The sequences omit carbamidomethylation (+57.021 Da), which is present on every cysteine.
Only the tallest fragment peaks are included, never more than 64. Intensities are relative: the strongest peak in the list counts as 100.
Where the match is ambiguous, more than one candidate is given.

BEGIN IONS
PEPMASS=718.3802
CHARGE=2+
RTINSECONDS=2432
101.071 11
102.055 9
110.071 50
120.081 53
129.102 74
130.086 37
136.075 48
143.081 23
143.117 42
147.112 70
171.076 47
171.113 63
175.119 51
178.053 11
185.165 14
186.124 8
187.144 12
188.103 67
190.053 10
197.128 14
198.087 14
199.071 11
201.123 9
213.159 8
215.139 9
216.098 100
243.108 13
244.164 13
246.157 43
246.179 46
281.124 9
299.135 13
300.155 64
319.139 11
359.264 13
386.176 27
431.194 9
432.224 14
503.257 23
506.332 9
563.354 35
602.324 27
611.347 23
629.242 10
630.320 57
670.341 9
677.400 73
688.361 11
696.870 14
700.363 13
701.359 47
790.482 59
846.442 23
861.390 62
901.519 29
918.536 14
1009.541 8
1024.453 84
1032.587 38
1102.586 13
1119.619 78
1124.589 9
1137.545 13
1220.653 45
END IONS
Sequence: NTSTNQINGFIVK
Probability correct: 75%
Other contenders: NTTSNQINGFIVK, probability 20%
Two adjacent residues could be the other way round.
Fragment annotation under the best match: 147.11 y1; 246.18 y2; 359.26 y3; 506.33 y4; 563.35 y5; 677.40 y6; 790.48 y7; 918.54 y8; 1032.59 y9; 1220.65 y11; 216.10 b2; 129.10 y1-H2O; 130.09 y1-NH3; 901.52 y8-NH3; 602.32 y11-NH3²⁺; 198.09 b2-H2O; 199.07 b2-NH3; 629.24 b6-NH3; 188.10 a2; 319.14 int. NGF; 432.22 int. INGF; 101.07 immonium Q; 120.08 immonium F

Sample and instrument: The protein sample was treated with trypsin for digestion. Spectra were acquired on Q Exactive HF.